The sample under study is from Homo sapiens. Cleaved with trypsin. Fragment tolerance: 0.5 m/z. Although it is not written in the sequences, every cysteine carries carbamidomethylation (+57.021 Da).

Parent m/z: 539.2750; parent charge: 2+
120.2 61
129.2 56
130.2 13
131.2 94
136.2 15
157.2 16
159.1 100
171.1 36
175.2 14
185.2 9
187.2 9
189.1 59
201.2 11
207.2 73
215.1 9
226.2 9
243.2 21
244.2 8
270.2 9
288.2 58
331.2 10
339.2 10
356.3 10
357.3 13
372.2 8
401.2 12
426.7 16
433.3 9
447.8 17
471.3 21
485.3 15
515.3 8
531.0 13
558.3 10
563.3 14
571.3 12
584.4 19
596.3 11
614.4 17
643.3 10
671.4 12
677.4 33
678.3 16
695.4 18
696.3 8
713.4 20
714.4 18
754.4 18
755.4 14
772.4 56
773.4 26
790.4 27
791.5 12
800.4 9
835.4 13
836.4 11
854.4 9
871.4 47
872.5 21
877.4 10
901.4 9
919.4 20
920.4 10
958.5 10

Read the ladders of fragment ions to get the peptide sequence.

Since the precursor at m/z 539.2750 has charge 2+, its neutral mass is 1076.535 Da.

y fragments, read from the C-terminus, starting with one water and one proton (19.018):
y1 120.2: +101.2 = T
y2 207.2: +87.0 = S
y? 563.3: +356.1 = an open gap
y? 677.4: +114.1 = N
y? 790.4: +113.0 = L/I
y? 919.4: +129.0 = E
MH+ minus the last y ion: 158.1 = a gap consistent with A + S, or G + T

Start at 1.007 (a proton) and follow the b series from the N-terminus:
b2 159.1: +158.1 = a gap consistent with A + S, or G + T
b3 288.2: +129.1 = E
b4 401.2: +113.0 = L/I
b5 515.3: +114.1 = N
b6 643.3: +128.0 = K/Q
b7 772.4: +129.1 = E
b8 871.4: +99.0 = V
b9 958.5: +87.1 = S
From the final b ion to the full peptide (MH+, water subtracted): 101.0 = T

Result: <158.1>ELN(K/Q)EVST, incomplete where a mass is shown. I and L are not distinguished.

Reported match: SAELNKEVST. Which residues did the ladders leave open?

SA weighs 158.069, for the gap of 158.1.
The peptide's calculated mass is 1076.535 Da.

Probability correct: 99%
Peak identities:
| m/z | ion |
|---|---|
| 159.1 | b2 |
| 131.2 | a2 |
| 207.2 | y2 |
| 120.2 | y1 |
| 189.1 | y2-H2O |
| 288.2 | b3 |
| 772.4 | b7 |
| 871.4 | b8 |
| 677.4 | y6 |
| 790.4 | y7 |
| 872.5 | b8 isotope |
| 919.4 | y8 |
| 754.4 | b7-H2O |
| 678.3 | y6 isotope |
| 563.3 | y5 |
| 791.5 | y7 isotope |
| 401.2 | b4 |
| 920.4 | y8 isotope |
| 643.3 | b6 |
| 958.5 | b9 |
| 339.2 | y6++ |
| 854.4 | b8-NH3 |
| 270.2 | b3-H2O |
| 515.3 | b5 |